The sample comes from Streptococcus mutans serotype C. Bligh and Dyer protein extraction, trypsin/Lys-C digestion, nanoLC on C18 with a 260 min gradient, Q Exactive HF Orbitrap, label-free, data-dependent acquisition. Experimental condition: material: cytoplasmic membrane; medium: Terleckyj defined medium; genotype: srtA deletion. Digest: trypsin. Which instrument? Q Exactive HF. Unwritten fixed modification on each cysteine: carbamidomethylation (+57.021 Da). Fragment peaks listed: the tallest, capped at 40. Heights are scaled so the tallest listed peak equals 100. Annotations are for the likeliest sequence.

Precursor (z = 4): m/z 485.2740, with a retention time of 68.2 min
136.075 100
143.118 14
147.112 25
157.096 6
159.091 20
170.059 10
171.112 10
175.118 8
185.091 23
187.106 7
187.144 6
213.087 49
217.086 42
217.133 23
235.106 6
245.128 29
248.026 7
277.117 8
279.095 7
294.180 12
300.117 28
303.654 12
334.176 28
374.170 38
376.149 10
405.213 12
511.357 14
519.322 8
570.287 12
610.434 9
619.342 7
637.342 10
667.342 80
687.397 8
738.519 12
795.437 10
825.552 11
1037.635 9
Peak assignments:
m/z 147.11: y1 +K
m/z 294.18: y2 +F
m/z 570.29: y4 +FE
m/z 667.34: y5 +P
m/z 334.18: y5++
m/z 738.52: b7
m/z 825.55: b8 +S
m/z 1037.64: b10 +PD
m/z 519.32: b10++
m/z 405.21: y3-H2O
m/z 143.12: int(VA-CO)
m/z 157.10: int(SP-CO)
m/z 171.11: int(VA)
m/z 185.09: int(SP)
m/z 187.11: int(VS)
m/z 213.09: int(PD)
m/z 217.13: int(PF-CO)
m/z 235.11: int(YA)
m/z 245.13: int(PF)
m/z 277.12: int(FE)
m/z 279.10: int(DY)
m/z 300.12: int(SPD)
m/z 374.17: int(PFE)
m/z 376.15: int(PDY)
m/z 136.08: imm(Y)
Best hit: KKLVVAVSPDYAPFEFK (good, 90%)
Modifications: none; Calculated mass: 1937.0662 Da; Matched intensity: 78%; Bond coverage: 7 of 16; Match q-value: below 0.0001; Taxon: Streptococcus mutans; Residues the ladder does not order: K1-V7, P9-D10, Y11-A12, F14-E15